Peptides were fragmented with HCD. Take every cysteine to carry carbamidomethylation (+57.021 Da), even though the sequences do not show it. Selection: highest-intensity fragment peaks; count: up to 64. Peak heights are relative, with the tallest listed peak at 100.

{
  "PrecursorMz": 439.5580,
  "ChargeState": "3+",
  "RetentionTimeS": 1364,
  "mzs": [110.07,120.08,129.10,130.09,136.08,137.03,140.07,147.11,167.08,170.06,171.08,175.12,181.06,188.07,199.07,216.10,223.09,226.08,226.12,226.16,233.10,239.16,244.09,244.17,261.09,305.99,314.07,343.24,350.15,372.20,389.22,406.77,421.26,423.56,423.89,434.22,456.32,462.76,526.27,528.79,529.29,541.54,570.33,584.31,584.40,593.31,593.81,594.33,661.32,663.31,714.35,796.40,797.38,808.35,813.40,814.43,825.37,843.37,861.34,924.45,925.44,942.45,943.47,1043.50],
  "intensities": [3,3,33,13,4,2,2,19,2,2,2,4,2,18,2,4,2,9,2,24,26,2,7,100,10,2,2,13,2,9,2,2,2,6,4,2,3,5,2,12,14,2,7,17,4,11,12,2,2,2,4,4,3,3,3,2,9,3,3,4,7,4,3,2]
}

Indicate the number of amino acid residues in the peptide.
Its length is 11 residues.

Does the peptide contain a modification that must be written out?
No.

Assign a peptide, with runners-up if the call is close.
{"MENENDKIVPK": "99%"}

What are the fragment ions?
mz,ion
244.17,y2
129.10,y1-H2O
233.10,a2
226.16,y2-H2O
147.11,y1
584.31,y10-H2O²⁺
529.29,y9²⁺+i
343.24,y3
130.09,y1-NH3
528.79,y9²⁺
593.81,y10²⁺+i
593.31,y10²⁺
261.09,b2
226.08,EN-H2O internal
244.09,EN internal
462.76,y8-H2O²⁺
216.10,EN-CO internal
861.34,b7
456.32,y4

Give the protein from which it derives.
DCC-interacting protein 13-beta (APPL2, Q8NEU8), residues 422 to 432.